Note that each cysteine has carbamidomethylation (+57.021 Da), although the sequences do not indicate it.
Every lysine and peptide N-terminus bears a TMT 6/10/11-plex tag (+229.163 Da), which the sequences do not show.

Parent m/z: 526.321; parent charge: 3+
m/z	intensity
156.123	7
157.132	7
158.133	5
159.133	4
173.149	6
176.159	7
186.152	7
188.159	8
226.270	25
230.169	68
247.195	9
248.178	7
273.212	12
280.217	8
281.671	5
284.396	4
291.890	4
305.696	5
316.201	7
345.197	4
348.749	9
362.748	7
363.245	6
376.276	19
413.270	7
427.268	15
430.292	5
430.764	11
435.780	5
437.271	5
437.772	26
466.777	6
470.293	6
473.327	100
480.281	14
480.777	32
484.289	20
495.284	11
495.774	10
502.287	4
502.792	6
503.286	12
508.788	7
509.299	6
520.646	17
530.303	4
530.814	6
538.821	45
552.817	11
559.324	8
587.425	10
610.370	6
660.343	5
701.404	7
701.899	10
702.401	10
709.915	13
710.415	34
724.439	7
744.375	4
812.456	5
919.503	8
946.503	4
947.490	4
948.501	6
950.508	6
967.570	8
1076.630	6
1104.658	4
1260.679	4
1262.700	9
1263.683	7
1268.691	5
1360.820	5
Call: KHENHPK
Reliability: very high
Mods: only the fixed ones
Formula: C62[13C]12H120N17[15N]3O17
Monoisotopic mass: 1575.9454 Da
Matched intensity: 35%
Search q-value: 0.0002
Species: Homo sapiens
Fragment matches: 376.276 (y1), 473.327 (y2), 305.696 (y3 2+), 724.439 (y4), 495.774 (y6 2+), 587.425 (b1), 362.748 (b2 2+), 427.268 (b3 2+), 967.570 (b4), 484.289 (b4 2+), 552.817 (b5 2+), 520.646 (precursor-NH3 3+), 230.169 (cleaved tag)

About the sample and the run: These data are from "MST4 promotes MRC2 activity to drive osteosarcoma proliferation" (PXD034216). Organism of origin: Homo sapiens. The sample: strain: SaOS-2; material: osteosarcoma cells; tmt mix: MST4 overexpression and empty vector control, three replicates each. Digestion enzyme: trypsin. Recorded with HCD fragmentation (instrument: Orbitrap Fusion).